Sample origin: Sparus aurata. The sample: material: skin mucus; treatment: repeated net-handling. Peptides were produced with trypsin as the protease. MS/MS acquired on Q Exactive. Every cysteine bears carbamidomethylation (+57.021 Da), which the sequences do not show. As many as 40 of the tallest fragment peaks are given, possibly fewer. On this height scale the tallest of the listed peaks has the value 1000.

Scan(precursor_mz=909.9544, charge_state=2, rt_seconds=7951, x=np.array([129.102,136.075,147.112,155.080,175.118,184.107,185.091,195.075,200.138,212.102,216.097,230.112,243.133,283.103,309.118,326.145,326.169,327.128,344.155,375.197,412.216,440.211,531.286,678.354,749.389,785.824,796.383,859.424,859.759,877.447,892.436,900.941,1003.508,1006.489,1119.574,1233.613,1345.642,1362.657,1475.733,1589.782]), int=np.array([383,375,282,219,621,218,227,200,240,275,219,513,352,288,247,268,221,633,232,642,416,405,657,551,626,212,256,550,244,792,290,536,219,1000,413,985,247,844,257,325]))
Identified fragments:
  175.118 y1
  212.102 b2-H2O
  216.097 TN internal
  230.112 b2
  243.133 LE internal
  326.145 b3-H2O
  327.128 b3-NH3
  344.155 b3
  375.197 y3
  440.211 b4-NH3
  531.286 y5
  678.354 y6
  749.389 y7
  796.383 b7-NH3
  877.447 y8
  900.941 precursor-H2O^2
  1006.489 y9
  1119.574 y10
  1233.613 y11
  1345.642 b12
  1362.657 y12
  1475.733 y13
  1589.782 y14
Candidate peptides: {"QTNLENLEQAFGVAER": 0.99}
Modifications: none; Elemental formula: C77H123N23O28; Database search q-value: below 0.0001; Protein match: Plectin b (LOC115567390, A0A671WSJ2); Measured neutral mass: 1817.894 Da; Order not fixed by the main ion series: Q1-T2, A14-E15